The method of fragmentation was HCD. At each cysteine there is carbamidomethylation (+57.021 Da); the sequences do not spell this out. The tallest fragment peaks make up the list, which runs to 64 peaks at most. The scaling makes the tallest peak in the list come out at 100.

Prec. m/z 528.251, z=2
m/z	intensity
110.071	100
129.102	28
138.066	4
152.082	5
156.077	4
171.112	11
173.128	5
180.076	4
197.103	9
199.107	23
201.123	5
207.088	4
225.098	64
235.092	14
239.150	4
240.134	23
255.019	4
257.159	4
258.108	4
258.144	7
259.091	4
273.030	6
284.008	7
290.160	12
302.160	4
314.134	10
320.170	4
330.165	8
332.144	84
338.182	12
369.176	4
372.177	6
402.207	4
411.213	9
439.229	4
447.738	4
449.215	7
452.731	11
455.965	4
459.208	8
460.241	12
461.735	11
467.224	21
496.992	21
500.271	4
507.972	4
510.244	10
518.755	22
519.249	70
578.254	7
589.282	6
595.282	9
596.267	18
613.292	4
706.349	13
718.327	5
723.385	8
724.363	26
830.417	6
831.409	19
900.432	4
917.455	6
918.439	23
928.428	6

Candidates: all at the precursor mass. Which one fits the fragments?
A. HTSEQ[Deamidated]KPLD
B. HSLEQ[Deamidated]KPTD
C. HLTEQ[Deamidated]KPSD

B

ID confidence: very strong
Peak identities:
mz,ion
110.071,imm. H
171.112,PT-CO internal
173.128,SL-CO internal
197.103,a2
199.107,PT internal
201.123,SL internal
207.088,b2-H2O
225.098,b2
235.092,y2
258.144,Q[Deamidated]K internal
259.091,EQ[Deamidated] internal
314.134,y3-H2O
320.170,b3-H2O
330.165,SLE internal
332.144,y3
338.182,b3
372.177,LEQ[Deamidated] internal
402.207,b7-H2O++
411.213,b7++
439.229,a4
449.215,b4-H2O
452.731,b8-H2O++
459.208,SLEQ[Deamidated] internal
460.241,y4
461.735,b8++
467.224,b4
500.271,LEQ[Deamidated]K internal
519.249,parent-H2O++
578.254,b5-H2O
589.282,y5
596.267,b5
706.349,b6-H2O
718.327,y6
724.363,b6
831.409,y7
900.432,y8-H2O
918.439,y8